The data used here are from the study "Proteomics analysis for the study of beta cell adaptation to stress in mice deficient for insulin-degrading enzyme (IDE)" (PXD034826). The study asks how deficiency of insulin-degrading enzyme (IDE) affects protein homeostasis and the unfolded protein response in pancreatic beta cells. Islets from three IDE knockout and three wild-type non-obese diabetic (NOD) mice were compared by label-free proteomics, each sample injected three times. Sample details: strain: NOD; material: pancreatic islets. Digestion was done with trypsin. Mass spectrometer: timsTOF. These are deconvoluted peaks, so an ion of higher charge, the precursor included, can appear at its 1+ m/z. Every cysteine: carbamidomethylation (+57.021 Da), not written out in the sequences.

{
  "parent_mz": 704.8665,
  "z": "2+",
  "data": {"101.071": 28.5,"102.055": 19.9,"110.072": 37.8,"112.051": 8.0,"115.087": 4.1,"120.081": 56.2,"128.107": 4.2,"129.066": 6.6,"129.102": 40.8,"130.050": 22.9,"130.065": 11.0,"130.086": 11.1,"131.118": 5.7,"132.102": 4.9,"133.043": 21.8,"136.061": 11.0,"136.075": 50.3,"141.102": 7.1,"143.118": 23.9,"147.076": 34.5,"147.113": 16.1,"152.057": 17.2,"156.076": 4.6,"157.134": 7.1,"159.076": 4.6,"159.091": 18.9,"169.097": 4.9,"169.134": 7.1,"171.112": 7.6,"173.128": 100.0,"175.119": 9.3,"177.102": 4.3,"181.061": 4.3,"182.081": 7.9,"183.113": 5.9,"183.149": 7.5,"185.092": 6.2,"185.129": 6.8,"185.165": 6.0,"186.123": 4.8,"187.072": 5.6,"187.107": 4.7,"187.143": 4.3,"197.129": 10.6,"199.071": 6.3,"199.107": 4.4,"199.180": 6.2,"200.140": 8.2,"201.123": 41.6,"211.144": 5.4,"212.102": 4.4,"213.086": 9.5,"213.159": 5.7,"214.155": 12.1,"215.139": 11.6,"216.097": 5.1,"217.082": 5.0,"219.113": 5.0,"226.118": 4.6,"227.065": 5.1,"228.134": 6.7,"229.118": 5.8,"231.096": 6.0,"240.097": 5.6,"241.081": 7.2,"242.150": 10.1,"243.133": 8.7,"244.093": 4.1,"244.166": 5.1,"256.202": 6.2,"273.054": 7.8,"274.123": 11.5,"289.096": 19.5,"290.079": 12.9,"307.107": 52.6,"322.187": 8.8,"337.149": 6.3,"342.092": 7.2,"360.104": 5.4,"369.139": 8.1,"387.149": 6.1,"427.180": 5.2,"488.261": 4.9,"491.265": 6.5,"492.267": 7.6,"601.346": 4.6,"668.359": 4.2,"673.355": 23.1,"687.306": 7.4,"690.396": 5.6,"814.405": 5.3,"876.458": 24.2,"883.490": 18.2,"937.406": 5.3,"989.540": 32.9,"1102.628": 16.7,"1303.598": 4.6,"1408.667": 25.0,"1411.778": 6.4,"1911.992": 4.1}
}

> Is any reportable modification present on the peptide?
None to report.

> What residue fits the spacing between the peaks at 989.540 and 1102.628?
Observed difference: 113.088. Matching residue: leucine or isoleucine (L/I). Residue mass: 113.084.

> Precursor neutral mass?
Applying (m/z − 1.00728) × 2 yields 1407.718 Da.

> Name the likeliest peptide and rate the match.
LAHPSLAGELLCQ
Confidence in the match: 99%
Competing matches: -

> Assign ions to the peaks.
[(101.071, "imm Q"), (102.055, "imm E"), (110.072, "imm H"), (129.066, "y1-H2O"), (130.050, "y1-NH3"), (133.043, "imm C(cam)"), (147.076, "y1"), (157.134, "a2"), (185.129, "b2"), (242.150, "int LAG"), (289.096, "y2-H2O"), (290.079, "y2-NH3"), (307.107, "y2"), (322.187, "b3"), (488.261, "b5-H2O"), (601.346, "b6-H2O"), (690.396, "b7"), (876.458, "b9"), (989.540, "b10"), (1102.628, "b11")]

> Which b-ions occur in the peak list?
b2, b3, b7, b9, b10 and b11.

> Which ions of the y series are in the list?
y1 and y2.